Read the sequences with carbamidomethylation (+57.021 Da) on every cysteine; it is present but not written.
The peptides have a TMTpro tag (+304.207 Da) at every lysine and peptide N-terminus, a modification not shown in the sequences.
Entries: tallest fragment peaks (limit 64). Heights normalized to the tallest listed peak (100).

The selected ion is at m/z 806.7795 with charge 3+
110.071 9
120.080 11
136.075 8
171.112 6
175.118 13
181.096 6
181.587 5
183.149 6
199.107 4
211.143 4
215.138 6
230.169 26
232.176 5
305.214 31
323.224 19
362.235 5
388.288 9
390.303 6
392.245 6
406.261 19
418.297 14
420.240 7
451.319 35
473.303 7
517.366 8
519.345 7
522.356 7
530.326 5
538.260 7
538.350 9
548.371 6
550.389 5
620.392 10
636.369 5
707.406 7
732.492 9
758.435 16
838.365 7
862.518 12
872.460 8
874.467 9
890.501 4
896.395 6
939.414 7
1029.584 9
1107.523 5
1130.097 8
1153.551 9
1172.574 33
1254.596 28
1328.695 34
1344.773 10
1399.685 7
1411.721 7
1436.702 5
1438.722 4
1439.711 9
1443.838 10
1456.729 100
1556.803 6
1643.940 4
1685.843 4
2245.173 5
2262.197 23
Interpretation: TITLEVEPSDTIENVK plus a sodium ion in place of a proton (+21.982 Da), site not determined
Confidence in the match: strong
Observed mass: 2417.317 Da
Peak labels:
110.071 9 ?
120.080 11 ?
136.075 8 ?
171.112 6 ?
175.118 13 ?
181.096 6 ?
181.587 5 ?
183.149 6 ?
199.107 4 ?
211.143 4 ?
215.138 6 ?
230.169 26 ?
232.176 5 ?
305.214 31 whole tag
323.224 19 ?
362.235 5 ?
388.288 9 ?
390.303 6 ?
392.245 6 ?
406.261 19 b1+
418.297 14 ?
420.240 7 ?
451.319 35 y1+
473.303 7 ?
517.366 8 ?
519.345 7 b2+
522.356 7 ?
530.326 5 ?
538.260 7 ?
538.350 9 ?
548.371 6 ?
550.389 5 y2+
620.392 10 b3+
636.369 5 ?
707.406 7 ?
732.492 9 ?
758.435 16 ?
838.365 7 ?
862.518 12 b5+
872.460 8 ?
874.467 9 ?
890.501 4 ?
896.395 6 ?
939.414 7 ?
1029.584 9 ?
1107.523 5 ?
1130.097 8 ?
1153.551 9 ?
1172.574 33 ?
1254.596 28 ?
1328.695 34 y9+
1344.773 10 ?
1399.685 7 ?
1411.721 7 b10+
1436.702 5 ?
1438.722 4 ?
1439.711 9 ?
1443.838 10 ?
1456.729 100 ?
1556.803 6 y11+
1643.940 4 ?
1685.843 4 y12+
2245.173 5 ?
2262.197 23 ?

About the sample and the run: The sample was taken from Mus musculus. Conditions of this sample: material: chondrocytes; extract: total protein (unenriched); fraction: 12. Digestion: trypsin. The experiment used Orbitrap Fusion Lumos as its mass spectrometer.